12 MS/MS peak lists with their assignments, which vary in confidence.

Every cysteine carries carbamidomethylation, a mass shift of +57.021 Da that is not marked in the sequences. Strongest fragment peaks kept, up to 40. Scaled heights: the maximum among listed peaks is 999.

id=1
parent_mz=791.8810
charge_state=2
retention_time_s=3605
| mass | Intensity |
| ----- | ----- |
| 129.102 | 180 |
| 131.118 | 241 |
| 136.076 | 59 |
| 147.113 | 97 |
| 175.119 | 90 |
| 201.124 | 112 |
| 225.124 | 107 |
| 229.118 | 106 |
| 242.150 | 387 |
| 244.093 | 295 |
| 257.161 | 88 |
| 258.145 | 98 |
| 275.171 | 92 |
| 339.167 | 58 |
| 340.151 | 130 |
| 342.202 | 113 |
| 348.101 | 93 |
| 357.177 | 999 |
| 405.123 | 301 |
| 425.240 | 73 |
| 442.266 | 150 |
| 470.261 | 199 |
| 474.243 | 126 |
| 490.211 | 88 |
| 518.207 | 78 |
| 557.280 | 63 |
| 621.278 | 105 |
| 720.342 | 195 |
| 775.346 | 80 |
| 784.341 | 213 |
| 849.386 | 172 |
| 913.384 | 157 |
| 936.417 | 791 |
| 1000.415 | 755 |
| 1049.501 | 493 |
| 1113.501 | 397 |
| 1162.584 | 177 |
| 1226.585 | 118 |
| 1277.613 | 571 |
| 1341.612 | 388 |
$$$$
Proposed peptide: LQDLLSEYM[Oxidation]GNAGR [very strong]
Peak labels: 136.076 is immonium Y | 175.119 is y1 | 201.124 is int LS | 225.124 is b2-NH3 | 229.118 is int DL | 242.150 is b2 | 244.093 is int QD | 339.167 is b3-H2O | 340.151 is b3-NH3 | 342.202 is int DLL | 357.177 is b3 | 442.266 is a4 | 470.261 is b4 | 474.243 is y5 | 557.280 is y6-CH4SO | 621.278 is y6 | 720.342 is y7-CH4SO | 784.341 is y7 | 849.386 is y8-CH4SO | 913.384 is y8 | 936.417 is y9-CH4SO | 1000.415 is y9 | 1049.501 is y10-CH4SO | 1113.501 is y10 | 1162.584 is y11-CH4SO | 1226.585 is y11 | 1277.613 is y12-CH4SO | 1341.612 is y12

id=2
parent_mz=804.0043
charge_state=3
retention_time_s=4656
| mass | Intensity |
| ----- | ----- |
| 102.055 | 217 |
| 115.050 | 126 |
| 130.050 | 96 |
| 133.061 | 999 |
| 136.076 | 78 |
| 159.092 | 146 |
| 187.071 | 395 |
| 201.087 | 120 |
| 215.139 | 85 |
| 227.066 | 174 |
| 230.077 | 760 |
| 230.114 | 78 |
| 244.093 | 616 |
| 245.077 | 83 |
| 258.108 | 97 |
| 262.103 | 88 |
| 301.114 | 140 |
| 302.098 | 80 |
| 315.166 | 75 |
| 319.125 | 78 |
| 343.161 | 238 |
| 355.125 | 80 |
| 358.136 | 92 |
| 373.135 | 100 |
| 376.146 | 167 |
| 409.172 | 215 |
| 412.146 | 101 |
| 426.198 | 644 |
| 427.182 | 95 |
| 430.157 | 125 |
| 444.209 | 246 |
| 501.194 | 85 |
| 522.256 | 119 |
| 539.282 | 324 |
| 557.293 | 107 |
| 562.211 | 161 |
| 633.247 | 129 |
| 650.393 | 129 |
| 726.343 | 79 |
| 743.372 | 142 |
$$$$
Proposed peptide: DNLTLWTSDTQGDEAEAGEGGEN isolated at M+1 [strong]
Peak labels: 102.055 is immonium E | 115.050 is y1-H2O | 133.061 is y1 | 159.092 is immonium W | 187.071 is int GE | 201.087 is int EA | 215.139 is int LT | 230.077 is b2 | 230.114 is int TQ | 244.093 is y2-H2O | 245.077 is y2-NH3 | 258.108 is int EAG | 262.103 is y2 | 301.114 is y3-H2O | 302.098 is y3-NH3 | 315.166 is a3 | 319.125 is y3 | 343.161 is b3 | 358.136 is y4-H2O | 373.135 is int GDEA | 376.146 is y4 | 426.198 is b4-H2O | 427.182 is b4-NH3 | 430.157 is int QGDE | 444.209 is b4 | 539.282 is b5-H2O | 557.293 is b5 | 562.211 is y6 | 633.247 is y7 | 726.343 is b6-NH3 | 743.372 is b6

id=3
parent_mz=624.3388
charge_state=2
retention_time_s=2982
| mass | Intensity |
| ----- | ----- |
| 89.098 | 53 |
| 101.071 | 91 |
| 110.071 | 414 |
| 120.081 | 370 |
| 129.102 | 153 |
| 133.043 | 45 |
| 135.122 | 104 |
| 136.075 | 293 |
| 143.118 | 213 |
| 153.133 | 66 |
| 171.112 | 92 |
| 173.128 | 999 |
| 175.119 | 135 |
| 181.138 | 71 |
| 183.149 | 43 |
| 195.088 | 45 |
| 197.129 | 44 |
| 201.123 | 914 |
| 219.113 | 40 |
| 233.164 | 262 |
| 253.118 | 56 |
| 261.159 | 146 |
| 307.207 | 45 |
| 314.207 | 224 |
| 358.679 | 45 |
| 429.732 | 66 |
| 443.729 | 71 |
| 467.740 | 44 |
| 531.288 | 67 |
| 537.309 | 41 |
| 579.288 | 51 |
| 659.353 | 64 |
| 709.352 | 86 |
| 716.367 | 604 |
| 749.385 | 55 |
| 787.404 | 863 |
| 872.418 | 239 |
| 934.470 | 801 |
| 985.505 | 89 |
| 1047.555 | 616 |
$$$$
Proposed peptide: TVLFAGQNIER [very strong]
Peak labels: 101.071 is immonium Q | 120.081 is immonium F | 173.128 is a2 | 175.119 is y1 | 201.123 is b2 | 219.113 is int FA | 233.164 is int LF-CO | 261.159 is int LF | 314.207 is b3 | 467.740 is y8²⁺ | 531.288 is y4 | 716.367 is y6 | 787.404 is y7 | 934.470 is y8 | 1047.555 is y9

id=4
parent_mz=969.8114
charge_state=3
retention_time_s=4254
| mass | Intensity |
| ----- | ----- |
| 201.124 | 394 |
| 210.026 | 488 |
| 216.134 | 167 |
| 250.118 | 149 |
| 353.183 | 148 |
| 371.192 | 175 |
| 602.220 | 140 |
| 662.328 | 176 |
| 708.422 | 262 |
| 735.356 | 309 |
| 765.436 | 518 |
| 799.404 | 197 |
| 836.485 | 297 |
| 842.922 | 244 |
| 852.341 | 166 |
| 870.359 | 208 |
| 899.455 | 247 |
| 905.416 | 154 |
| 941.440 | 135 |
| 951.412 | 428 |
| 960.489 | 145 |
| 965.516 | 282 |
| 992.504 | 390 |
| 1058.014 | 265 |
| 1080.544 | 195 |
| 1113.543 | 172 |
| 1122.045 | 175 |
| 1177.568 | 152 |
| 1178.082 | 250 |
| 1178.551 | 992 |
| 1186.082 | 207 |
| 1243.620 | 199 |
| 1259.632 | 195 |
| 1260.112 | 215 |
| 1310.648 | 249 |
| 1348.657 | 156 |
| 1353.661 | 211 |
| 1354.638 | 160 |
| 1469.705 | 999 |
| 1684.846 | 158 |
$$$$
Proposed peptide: SLSTFQQMWISKPEYDEAGPSIVHR isolated at M+1 [strong]
Peak labels: 201.124 is b2 | 216.134 is int SK | 371.192 is b4-H2O | 708.422 is y6 | 735.356 is y13²⁺ | 765.436 is y7 | 799.404 is y14²⁺ | 836.485 is y8 | 842.922 is y15²⁺ | 899.455 is y16²⁺ | 905.416 is b8-H2O | 965.516 is y9 | 992.504 is y17²⁺ | 1058.014 is y18²⁺ | 1080.544 is y10 | 1113.543 is y19-NH3²⁺ | 1122.045 is y19²⁺ | 1177.568 is y20-NH3²⁺ | 1186.082 is y20²⁺ | 1243.620 is y11 | 1259.632 is y21²⁺ | 1353.661 is y23²⁺ | 1354.638 is y12-H2O | 1469.705 is y13 | 1684.846 is y15

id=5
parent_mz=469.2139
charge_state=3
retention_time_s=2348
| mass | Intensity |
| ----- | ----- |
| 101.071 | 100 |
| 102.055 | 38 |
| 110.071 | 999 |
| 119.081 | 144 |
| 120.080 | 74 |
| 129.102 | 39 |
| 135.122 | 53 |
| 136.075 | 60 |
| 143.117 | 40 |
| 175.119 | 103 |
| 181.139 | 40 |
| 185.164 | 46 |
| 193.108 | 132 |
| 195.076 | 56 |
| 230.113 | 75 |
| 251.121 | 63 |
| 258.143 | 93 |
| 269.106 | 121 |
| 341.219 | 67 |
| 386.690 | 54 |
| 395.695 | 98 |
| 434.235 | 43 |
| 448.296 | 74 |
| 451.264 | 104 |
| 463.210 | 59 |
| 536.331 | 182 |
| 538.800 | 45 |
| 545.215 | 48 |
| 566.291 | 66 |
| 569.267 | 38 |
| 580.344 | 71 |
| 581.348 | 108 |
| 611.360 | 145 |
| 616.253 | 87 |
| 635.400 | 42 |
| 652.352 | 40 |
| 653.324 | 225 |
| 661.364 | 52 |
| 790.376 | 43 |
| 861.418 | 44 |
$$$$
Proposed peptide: HMFEAHSDYIR [very strong]
Peak labels: 102.055 is immonium E | 110.071 is immonium H | 120.080 is immonium F | 136.075 is immonium Y | 175.119 is y1 | 269.106 is b2 | 386.690 is y6-H2O²⁺ | 395.695 is y6²⁺ | 434.235 is y3-NH3 | 451.264 is y3 | 463.210 is p-H2O³⁺ | 545.215 is b4 | 566.291 is y4 | 569.267 is y9²⁺ | 616.253 is b5 | 653.324 is y5 | 790.376 is y6 | 861.418 is y7

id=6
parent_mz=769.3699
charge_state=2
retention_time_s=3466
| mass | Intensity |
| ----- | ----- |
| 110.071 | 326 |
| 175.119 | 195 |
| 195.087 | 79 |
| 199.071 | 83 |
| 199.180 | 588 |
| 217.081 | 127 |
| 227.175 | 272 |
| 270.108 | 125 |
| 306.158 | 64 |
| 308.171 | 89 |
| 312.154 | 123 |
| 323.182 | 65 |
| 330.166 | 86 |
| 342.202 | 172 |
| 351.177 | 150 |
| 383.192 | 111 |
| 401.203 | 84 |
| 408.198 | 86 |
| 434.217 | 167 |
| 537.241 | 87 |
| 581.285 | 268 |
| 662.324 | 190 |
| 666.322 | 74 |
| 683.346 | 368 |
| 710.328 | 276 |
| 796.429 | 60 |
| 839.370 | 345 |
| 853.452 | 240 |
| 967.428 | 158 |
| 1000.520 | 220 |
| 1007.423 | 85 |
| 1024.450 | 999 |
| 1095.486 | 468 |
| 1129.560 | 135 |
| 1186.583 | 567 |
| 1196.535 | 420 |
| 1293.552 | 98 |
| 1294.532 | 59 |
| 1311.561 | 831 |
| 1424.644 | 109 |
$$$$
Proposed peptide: ILDTAGQEEFGAMR [very strong]
Peak labels: 175.119 is y1 | 199.071 is int DT-H2O | 199.180 is a2 | 217.081 is int DT | 227.175 is b2 | 306.158 is y2 | 312.154 is int LDT-H2O | 330.166 is int LDT | 342.202 is b3 | 401.203 is int LDTA | 434.217 is y4 | 581.285 is y5 | 710.328 is y6 | 839.370 is y7 | 967.428 is y8 | 1007.423 is y9-NH3 | 1024.450 is y9 | 1095.486 is y10 | 1196.535 is y11 | 1293.552 is y12-H2O | 1294.532 is y12-NH3 | 1311.561 is y12 | 1424.644 is y13

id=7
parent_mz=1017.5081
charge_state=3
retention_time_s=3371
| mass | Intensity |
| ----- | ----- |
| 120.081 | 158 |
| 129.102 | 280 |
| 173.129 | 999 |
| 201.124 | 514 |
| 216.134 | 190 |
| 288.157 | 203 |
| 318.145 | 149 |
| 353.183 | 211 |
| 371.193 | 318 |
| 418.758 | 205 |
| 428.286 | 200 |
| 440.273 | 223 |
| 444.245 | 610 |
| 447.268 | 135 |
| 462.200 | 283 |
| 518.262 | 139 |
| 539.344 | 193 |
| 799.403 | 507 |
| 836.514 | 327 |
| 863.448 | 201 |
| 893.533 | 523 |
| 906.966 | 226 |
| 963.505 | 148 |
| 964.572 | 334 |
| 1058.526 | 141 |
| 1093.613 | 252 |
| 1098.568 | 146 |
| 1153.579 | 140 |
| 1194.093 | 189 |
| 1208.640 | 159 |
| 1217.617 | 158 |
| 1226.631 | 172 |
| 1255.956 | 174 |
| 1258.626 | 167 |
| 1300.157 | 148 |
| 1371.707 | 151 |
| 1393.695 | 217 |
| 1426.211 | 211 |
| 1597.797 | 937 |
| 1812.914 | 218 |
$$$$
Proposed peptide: SLSTFQQM[Oxidation]WISKPEYDEAGPSIVHRK [very strong]
Peak labels: 120.081 is immonium F | 129.102 is y1-H2O | 173.129 is a2 | 201.124 is b2 | 216.134 is int SK | 288.157 is b3 | 371.193 is b4-H2O | 418.758 is y7²⁺ | 440.273 is y3 | 447.268 is y8²⁺ | 518.262 is b5-H2O | 539.344 is y4 | 799.403 is y14²⁺ | 836.514 is y7 | 863.448 is y15²⁺ | 893.533 is y8 | 906.966 is y16²⁺ | 963.505 is y17²⁺ | 964.572 is y9 | 1093.613 is y10 | 1194.093 is y20²⁺ | 1208.640 is y11 | 1371.707 is y12 | 1597.797 is y14 | 1812.914 is y16

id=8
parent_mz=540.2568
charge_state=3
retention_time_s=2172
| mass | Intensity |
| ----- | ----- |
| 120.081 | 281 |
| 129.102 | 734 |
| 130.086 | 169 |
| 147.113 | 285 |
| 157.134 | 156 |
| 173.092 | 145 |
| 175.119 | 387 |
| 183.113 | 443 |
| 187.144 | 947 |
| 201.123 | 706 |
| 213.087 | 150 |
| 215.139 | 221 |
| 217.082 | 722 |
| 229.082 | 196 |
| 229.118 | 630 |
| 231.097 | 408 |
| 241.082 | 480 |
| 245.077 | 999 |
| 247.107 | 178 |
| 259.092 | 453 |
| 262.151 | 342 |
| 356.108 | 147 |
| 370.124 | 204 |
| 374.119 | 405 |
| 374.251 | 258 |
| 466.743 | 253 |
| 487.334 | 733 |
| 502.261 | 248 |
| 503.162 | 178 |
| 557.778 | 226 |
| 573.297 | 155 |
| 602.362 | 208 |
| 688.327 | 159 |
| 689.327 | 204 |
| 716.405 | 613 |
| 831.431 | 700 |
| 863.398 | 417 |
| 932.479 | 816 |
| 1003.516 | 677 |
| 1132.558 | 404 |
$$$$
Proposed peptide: LDEEEATDNDLRAK [very strong]
Peak labels: 129.102 is y1-H2O | 130.086 is y1-NH3 | 147.113 is y1 | 173.092 is int AT | 201.123 is a2 | 217.082 is int TD | 229.118 is b2 | 231.097 is int EE-CO | 241.082 is int EE-H2O | 245.077 is int DE | 259.092 is int EE | 356.108 is int DEE-H2O | 374.119 is int DEE | 374.251 is y3 | 466.743 is y8²⁺ | 487.334 is y4 | 502.261 is y9²⁺ | 503.162 is int DEEE | 557.778 is y10-H2O²⁺ | 602.362 is y5 | 716.405 is y6 | 831.431 is y7 | 932.479 is y8 | 1003.516 is y9 | 1132.558 is y10

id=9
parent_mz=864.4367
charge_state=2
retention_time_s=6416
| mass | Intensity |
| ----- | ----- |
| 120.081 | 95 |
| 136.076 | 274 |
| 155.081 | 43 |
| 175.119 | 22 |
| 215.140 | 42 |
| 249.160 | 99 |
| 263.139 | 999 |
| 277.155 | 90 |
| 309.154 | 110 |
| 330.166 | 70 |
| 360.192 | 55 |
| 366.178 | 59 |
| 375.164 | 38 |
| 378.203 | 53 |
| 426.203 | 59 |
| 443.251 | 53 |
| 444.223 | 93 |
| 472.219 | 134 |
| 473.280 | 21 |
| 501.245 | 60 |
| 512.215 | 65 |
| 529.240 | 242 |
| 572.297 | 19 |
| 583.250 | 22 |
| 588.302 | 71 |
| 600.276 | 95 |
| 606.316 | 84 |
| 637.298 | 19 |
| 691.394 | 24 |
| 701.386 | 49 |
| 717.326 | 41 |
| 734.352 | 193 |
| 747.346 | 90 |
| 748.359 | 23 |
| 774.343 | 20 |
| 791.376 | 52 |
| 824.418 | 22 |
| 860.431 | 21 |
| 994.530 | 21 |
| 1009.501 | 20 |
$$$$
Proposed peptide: YLTLDIFAGPPNYPF [very strong]
Peak labels: 120.081 is immonium F | 136.076 is immonium Y | 155.081 is int GP | 215.140 is int LT | 249.160 is a2 | 263.139 is y2 | 277.155 is b2 | 309.154 is int PPN | 330.166 is int TLD | 360.192 is b3-H2O | 366.178 is int GPPN | 375.164 is int PNY | 378.203 is b3 | 426.203 is y3 | 443.251 is int LTLD | 472.219 is int PPNY | 473.280 is b4-H2O | 588.302 is b5-H2O | 606.316 is b5 | 637.298 is y5 | 701.386 is b6-H2O | 717.326 is y6-NH3 | 734.352 is y6 | 774.343 is y7-NH3 | 791.376 is y7 | 994.530 is b9

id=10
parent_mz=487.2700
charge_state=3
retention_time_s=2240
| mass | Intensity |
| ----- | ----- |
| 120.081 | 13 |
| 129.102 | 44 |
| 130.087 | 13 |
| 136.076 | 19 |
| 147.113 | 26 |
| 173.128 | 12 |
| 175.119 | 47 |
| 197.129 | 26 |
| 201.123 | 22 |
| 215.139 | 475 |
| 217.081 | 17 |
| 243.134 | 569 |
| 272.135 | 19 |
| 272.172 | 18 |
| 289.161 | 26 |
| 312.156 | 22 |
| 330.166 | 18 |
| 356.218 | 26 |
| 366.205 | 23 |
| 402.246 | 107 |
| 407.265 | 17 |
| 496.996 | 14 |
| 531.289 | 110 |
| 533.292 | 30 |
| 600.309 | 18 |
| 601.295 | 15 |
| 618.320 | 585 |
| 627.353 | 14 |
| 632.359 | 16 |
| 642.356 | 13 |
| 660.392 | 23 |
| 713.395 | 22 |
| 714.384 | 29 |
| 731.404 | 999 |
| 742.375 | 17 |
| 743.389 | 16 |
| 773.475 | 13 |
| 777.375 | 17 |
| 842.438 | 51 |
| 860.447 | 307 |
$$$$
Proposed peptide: RNSKIEISELNR isolated at M+1 [weak]; RN[Deamidated]SKIEISELNR [weak]
The 1 Da shift has two readings: isotope or deamidation.
Peak labels for the leading candidate: 173.128 is int IS-CO | 175.119 is y1 | 201.123 is int IS | 215.139 is int IE-CO | 217.081 is int SE | 243.134 is int IE | 272.135 is y2-NH3 | 289.161 is y2 | 312.156 is int EIS-H2O | 330.166 is int EIS | 356.218 is int IEI | 366.205 is y6²⁺ | 402.246 is y3 | 531.289 is y4 | 600.309 is y5-H2O | 601.295 is y5-NH3 | 618.320 is y5 | 713.395 is y6-H2O | 714.384 is y6-NH3 | 731.404 is y6 | 842.438 is y7-H2O | 860.447 is y7

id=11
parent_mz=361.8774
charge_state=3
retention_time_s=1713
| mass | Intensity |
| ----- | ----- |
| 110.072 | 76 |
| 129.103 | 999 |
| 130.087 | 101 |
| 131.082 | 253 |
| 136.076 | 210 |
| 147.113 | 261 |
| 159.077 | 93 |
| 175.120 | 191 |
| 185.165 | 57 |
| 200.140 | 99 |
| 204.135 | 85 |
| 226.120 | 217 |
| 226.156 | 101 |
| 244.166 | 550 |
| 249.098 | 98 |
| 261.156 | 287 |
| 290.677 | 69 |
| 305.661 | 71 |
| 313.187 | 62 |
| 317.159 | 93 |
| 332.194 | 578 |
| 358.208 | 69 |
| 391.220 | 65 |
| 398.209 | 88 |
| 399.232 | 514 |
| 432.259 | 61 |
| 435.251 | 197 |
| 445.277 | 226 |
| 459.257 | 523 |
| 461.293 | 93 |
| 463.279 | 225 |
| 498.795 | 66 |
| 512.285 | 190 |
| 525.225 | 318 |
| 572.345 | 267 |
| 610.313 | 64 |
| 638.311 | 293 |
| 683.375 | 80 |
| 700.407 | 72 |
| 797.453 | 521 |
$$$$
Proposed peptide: SAKPQITNPK [very strong]
Peak labels: 129.103 is y1-H2O | 130.087 is y1-NH3 | 131.082 is a2 | 147.113 is y1 | 159.077 is b2 | 200.140 is int AK | 226.120 is int PQ | 226.156 is y2-H2O | 244.166 is y2 | 313.187 is b6²⁺ | 358.208 is y3 | 399.232 is y7²⁺ | 459.257 is y4 | 463.279 is y8²⁺ | 498.795 is y9²⁺ | 512.285 is b5 | 572.345 is y5 | 683.375 is y6-NH3 | 700.407 is y6 | 797.453 is y7

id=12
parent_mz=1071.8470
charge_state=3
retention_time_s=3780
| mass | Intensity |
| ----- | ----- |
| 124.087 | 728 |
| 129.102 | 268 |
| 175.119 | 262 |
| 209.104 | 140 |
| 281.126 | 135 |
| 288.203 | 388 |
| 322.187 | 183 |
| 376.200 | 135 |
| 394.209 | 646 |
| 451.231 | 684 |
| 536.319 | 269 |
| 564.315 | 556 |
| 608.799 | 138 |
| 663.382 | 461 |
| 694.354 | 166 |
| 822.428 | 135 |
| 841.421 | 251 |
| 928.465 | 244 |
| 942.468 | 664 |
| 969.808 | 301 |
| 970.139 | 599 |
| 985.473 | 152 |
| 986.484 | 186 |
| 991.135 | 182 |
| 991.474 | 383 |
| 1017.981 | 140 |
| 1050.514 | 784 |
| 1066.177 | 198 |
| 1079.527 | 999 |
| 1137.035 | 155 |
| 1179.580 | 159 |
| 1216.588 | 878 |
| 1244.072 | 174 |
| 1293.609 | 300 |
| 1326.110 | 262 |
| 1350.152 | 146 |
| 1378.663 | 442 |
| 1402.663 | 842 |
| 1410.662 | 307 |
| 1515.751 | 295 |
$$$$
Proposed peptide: IEHGIITNWDDM[Oxidation]EKIWHHTFYNELR [very strong]
Peak labels: 175.119 is y1 | 288.203 is y2 | 608.799 is y9²⁺ | 663.382 is b6 | 694.354 is y5 | 822.428 is y12²⁺ | 841.421 is y6 | 942.468 is y7 | 991.135 is y23³⁺ | 991.474 is y23³⁺+i | 1017.981 is y15²⁺ | 1050.514 is p-CH4SO³⁺ | 1066.177 is p-NH3³⁺ | 1079.527 is y8 | 1179.580 is b10 | 1216.588 is y9 | 1402.663 is y10 | 1515.751 is y11

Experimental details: Taxonomy: Homo sapiens. Frag. method: HCD.